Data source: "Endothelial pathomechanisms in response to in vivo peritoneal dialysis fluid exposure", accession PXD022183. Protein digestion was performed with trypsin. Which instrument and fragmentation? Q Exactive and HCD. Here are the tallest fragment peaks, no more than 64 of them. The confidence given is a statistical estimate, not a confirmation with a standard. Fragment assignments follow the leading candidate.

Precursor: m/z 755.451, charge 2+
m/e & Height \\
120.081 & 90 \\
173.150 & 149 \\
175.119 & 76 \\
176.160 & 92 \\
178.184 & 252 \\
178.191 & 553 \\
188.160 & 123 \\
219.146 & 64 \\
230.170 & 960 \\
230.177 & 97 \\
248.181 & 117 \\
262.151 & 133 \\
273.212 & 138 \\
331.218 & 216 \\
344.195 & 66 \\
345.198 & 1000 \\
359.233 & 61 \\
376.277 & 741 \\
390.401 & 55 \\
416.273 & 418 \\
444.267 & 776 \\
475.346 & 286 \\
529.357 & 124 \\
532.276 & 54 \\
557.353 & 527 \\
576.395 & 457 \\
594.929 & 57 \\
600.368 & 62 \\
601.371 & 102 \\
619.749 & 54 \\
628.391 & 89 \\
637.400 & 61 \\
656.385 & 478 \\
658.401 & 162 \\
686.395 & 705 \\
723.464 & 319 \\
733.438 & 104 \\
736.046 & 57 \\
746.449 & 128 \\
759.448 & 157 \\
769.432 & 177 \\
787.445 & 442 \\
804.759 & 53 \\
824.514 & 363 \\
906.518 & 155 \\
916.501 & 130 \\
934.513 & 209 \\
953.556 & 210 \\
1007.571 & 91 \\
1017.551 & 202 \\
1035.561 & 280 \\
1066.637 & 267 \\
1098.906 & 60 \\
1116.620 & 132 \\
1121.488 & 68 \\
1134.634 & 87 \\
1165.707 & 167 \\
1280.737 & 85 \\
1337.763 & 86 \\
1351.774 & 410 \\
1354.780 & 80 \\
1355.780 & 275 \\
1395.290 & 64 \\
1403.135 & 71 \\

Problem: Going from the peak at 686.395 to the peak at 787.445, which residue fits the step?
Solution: Observed 101.050, residue mass 101.048, matched to threonine (T).

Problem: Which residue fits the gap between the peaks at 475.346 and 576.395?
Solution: Taking the difference yields 101.049, in agreement with threonine (T), residue mass 101.048.

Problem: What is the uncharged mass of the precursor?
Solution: Taking the proton mass 1.00728 off the m/z and then multiplying by 2 gives 1508.887 Da.

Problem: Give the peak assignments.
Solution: 376.28 -> y1; 475.35 -> y2; 576.40 -> y3; 723.46 -> y4; 824.51 -> y5; 953.56 -> y6; 1066.64 -> y7; 1165.71 -> y8; 345.20 -> b1; 444.27 -> b2; 557.35 -> b3; 686.40 -> b4; 787.45 -> b5; 934.51 -> b6; 1035.56 -> b7; 1134.63 -> b8; 769.43 -> b5-H2O; 916.50 -> b6-H2O; 1017.55 -> b7-H2O; 1116.62 -> b8-H2O; 416.27 -> a2; 529.36 -> a3; 658.40 -> a4; 759.45 -> a5; 906.52 -> a6; 1007.57 -> a7; 746.45 -> precursor-H2O++; 120.08 -> Imm-F; 230.17 -> tag ion

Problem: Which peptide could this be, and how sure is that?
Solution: (+229.16)-DVLETFTVK(+229.16)
P(correct): 99%
Close rivals: none

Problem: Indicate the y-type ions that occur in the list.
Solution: y1, y2, y3, y4, y5, y6, y7 and y8.

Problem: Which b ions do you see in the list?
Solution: b1, b2, b3, b4, b5, b6, b7 and b8.